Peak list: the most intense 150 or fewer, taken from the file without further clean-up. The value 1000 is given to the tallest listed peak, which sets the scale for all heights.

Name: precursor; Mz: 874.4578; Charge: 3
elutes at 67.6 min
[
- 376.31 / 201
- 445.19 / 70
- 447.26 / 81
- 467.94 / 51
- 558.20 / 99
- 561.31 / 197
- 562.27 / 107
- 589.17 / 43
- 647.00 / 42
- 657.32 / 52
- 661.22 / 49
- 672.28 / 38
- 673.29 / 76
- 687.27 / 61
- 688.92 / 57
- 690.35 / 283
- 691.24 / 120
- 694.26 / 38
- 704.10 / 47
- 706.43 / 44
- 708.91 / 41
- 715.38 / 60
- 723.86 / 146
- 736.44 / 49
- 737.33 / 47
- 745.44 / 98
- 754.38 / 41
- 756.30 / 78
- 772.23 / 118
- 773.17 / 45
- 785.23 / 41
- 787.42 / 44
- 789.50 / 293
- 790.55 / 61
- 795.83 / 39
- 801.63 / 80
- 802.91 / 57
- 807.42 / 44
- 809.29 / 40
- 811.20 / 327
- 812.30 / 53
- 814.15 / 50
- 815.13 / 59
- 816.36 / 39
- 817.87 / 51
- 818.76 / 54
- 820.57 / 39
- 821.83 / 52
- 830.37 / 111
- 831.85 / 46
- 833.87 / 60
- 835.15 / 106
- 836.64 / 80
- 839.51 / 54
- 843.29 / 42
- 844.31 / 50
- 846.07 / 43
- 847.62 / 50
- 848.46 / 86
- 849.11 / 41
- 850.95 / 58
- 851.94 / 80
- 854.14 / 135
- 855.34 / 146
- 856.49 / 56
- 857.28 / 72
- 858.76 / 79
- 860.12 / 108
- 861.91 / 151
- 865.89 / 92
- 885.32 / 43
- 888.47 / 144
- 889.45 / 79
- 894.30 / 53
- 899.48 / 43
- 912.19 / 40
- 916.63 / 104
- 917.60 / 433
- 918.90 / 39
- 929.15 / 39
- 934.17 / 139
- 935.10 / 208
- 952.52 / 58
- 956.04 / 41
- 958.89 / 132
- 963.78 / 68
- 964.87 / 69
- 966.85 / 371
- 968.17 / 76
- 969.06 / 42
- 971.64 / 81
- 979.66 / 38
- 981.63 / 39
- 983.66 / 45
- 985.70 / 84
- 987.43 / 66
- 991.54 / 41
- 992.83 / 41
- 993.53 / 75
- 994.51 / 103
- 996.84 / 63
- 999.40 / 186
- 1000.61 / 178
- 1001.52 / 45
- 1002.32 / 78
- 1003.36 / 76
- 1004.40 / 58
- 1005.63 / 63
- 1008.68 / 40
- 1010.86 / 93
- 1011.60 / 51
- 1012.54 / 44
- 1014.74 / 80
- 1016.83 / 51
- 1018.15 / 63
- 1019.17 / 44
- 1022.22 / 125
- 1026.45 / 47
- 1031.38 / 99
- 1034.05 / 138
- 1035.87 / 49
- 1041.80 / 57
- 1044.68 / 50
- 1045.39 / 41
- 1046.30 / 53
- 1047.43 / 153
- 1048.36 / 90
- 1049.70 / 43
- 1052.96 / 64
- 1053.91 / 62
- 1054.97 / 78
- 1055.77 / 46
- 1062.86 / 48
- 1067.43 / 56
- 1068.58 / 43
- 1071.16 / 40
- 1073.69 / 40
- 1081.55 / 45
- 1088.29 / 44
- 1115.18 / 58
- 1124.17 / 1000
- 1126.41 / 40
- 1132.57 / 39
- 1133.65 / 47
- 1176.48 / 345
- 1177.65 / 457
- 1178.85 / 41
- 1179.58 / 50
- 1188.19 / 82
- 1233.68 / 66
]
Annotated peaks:
- y1, 376.31
- y2, 447.26
- y3, 561.31
- y4, 690.35
- y4 M+1, 691.24
- y11++, 723.86
- b11++, 745.44
- y5, 789.50
- y5 M+1, 790.55
- b12++, 811.20
- y6, 888.47
- y6 M+1, 889.45
- b15++, 966.85
- b7, 1047.43
- b7 M+1, 1048.36
- y8, 1132.57
- b8, 1176.48
Putative IDs:
#1 (+229.16)-GC(+57.02)DC(+57.02)LVLEPSEMIVVENAK(+229.16) (prob. 90%)
Mods: a TMT 6/10/11-plex tag on the N-terminus, carbamidomethylation on C2, carbamidomethylation on C4 and a TMT 6/10/11-plex tag on K19; Formula: C106[13C]8H191N25[15N]2O36S3; Calculated mass: 2620.3316 Da; Error: +7.6 ppm; Intensity explained: 23%; Backbone bonds with an ion: 10 of 18; Protein's organism: Homo sapiens; Measured neutral mass: 2620.352 Da

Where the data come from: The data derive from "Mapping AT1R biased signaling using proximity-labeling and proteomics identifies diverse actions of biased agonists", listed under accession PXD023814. Source organism: Homo sapiens. Proteins were digested with trypsin. Spectra were acquired by CID fragmentation. Fragment masses are of low resolution, good to about 0.5 m/z.